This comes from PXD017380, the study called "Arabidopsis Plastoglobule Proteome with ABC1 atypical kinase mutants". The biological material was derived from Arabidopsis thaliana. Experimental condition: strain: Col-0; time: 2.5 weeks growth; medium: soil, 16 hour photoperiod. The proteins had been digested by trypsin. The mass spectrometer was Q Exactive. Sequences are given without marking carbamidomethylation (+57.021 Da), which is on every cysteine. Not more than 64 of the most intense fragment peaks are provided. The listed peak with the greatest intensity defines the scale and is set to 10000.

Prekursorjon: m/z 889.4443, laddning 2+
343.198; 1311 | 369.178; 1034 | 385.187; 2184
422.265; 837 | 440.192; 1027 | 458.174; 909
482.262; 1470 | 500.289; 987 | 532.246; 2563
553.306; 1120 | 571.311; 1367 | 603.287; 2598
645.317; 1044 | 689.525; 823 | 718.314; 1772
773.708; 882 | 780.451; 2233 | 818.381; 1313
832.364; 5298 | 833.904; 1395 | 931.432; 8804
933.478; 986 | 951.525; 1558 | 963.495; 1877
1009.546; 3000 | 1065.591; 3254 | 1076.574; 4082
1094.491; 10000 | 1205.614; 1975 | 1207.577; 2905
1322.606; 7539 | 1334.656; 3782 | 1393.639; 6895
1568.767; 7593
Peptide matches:
  LASLADLYVNDAFGTAH (prob. 99%)
Mods: none
Chemical formula: C80H120N20O26
Theoretical neutral mass: 1776.8683 Da
Mass error: +3.3 ppm
Share of listed intensity explained: 56%
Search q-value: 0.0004
Precursor neutral mass: 1776.874 Da
Residues whose order the peaks leave open: L1-L4, G14-H17
Ion assignments: 343.198 [internal ASLA]; 385.187 [y4]; 532.246 [y5]; 553.306 [b6-H2O]; 571.311 [b6]; 603.287 [y6]; 718.314 [y7]; 832.364 [y8]; 931.432 [y9]; 1094.491 [y10]; 1207.577 [y11]; 1322.606 [y12]; 1393.639 [y13]